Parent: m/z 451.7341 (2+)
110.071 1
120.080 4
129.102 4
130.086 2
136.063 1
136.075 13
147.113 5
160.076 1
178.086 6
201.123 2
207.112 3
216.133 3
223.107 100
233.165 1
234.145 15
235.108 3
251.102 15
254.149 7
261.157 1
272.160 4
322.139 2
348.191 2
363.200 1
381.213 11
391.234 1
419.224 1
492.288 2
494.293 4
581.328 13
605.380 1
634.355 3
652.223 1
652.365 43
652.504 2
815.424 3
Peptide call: SYASLFSK - 0.99
Modifications: none | Formula: C42H63N9O13 | Calculated monoisotopic mass: 901.4545 Da | Precursor error: -1.0 ppm | Matched intensity: 93% | Bonds covered: 7 of 7 | Source protein: SUMO-activating enzyme subunit 2 (Uba2, Q9Z1F9) | Observed mass: 901.454 Da
Interpreted peaks: 223.107 a2+ | 652.365 y6+ | 251.102 b2+ | 234.145 y2+ | 136.075 imm(Y) | 581.328 y5+ | 381.213 y3+ | 254.149 internal ASL-H2O | 147.113 y1+ | 494.293 y4+ | 120.080 imm(F) | 129.102 y1-H2O+ | 272.160 internal ASL | 216.133 y2-H2O+ | 235.108 internal YA | 634.355 y6-H2O+ | 207.112 internal YA-CO | 815.424 y7+ | 322.139 b3+ | 201.123 internal SL | 348.191 internal SLF | 130.086 y1-NH3+ | 363.200 y3-H2O+

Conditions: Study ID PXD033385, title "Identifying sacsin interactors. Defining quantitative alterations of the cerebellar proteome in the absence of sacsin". Organisms in this study: Homo sapiens and Mus musculus. Sample conditions: strain: C57BL/6; material: cerebellum; genotype: wild type; extract: whole tissue lysate (8 M urea); method: Orbitrap Exploris 480. Cleaved with trypsin. Fragmentation type: HCD.